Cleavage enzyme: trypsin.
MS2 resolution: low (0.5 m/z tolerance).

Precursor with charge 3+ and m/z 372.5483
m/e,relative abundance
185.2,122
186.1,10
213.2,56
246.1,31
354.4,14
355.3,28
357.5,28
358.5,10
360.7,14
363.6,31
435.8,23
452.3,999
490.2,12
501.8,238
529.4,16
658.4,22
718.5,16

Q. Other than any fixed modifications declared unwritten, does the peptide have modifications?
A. Modifications to report: none.

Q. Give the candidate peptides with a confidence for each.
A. LVGKDLDEVK - 99%

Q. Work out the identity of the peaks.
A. 452.3 -> y8²⁺ | 501.8 -> y9²⁺ | 185.2 -> a2 | 213.2 -> b2 | 246.1 -> y2 | 435.8 -> b8²⁺

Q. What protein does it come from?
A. Uncharacterized protein (NWMN_0115, A0A0H3K6D1), residues 78 to 87.

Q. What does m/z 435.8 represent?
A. m/z 435.8 is labelled b8²⁺, which refers to the first 8 residues (LVGKDLDE), charge 2+.